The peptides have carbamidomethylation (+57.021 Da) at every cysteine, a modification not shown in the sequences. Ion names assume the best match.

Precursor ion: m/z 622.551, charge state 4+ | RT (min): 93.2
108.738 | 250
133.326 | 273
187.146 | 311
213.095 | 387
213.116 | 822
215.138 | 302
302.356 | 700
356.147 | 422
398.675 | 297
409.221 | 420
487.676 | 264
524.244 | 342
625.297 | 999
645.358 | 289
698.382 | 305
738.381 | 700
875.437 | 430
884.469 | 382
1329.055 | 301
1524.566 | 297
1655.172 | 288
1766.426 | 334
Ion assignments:
356.147  int. EPE
409.221  y3
524.244  y4
625.297  y5
738.381  y6
875.437  y7
Likeliest peptide: ETIEPEEIKENWNHITDFSR
Reliability: probable
PTMs: none | Molecular formula: C109H163N29O38 | Calculated mass: 2486.1714 Da | Intensity explained: 36% | Protein match: Peroxisomal hydratase-dehydrogenase-epimerase (FOX2, Q02207) | Protein positions: 572-591 | Species: Saccharomyces cerevisiae | Measured neutral mass: 2486.175 Da

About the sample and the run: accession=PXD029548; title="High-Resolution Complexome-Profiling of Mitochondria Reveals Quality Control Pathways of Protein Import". In terms of species, the sample is from Saccharomyces cerevisiae. Sample conditions: material: isolated mitochondria; extract: digitonin-solubilised protein complexes, blue native gel slice; fraction: gel slice 113. The sample was digested using trypsin. Analysis was carried out on Orbitrap Exploris 480.